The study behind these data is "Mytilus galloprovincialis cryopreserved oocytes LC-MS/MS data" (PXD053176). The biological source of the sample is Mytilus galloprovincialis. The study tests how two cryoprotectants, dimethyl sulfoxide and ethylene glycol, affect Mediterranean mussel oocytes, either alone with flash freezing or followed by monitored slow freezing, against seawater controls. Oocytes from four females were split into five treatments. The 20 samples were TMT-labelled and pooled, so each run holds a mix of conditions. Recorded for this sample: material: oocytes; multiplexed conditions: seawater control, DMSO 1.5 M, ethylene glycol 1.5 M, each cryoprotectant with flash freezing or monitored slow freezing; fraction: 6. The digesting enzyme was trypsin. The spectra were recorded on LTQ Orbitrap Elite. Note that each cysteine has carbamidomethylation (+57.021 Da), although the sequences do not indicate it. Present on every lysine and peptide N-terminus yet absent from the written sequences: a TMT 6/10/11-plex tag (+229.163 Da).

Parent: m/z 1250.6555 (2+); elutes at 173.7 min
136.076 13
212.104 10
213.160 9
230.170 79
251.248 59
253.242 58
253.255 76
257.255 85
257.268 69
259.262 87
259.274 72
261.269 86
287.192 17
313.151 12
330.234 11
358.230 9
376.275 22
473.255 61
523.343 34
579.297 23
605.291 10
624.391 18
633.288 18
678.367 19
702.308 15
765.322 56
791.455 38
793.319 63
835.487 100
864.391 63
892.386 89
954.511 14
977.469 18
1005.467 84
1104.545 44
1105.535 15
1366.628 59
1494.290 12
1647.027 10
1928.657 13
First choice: GADCCVLVFDVTVPNTFK
Confidence: 99%
Elemental formula: C106[13C]8H180N24[15N]2O32S2 | Error: +2.3 ppm | Protein match: Ras-related protein Rab-7A (MGAL_10B050354, A0A8B6GX49) | Stretches of unproven order: F9-D10, V11-V13, P14-N15
Annotation:
136.076 13 ?
212.104 10 ?
213.160 9 ?
230.170 79 tag ion
251.248 59 ?
253.242 58 ?
253.255 76 ?
257.255 85 ?
257.268 69 ?
259.262 87 ?
259.274 72 ?
261.269 86 ?
287.192 17 b1
313.151 12 internal-PNT
330.234 11 a2
358.230 9 b2
376.275 22 y1
473.255 61 b3
523.343 34 y2
579.297 23 ?
605.291 10 a4
624.391 18 y3
633.288 18 b4
678.367 19 ?
702.308 15 ?
765.322 56 a5
791.455 38 ?
793.319 63 b5
835.487 100 y5
864.391 63 a6
892.386 89 b6
954.511 14 ?
977.469 18 a7
1005.467 84 b7
1104.545 44 b8
1105.535 15 ?
1366.628 59 b10
1494.290 12 ?
1647.027 10 ?
1928.657 13 ?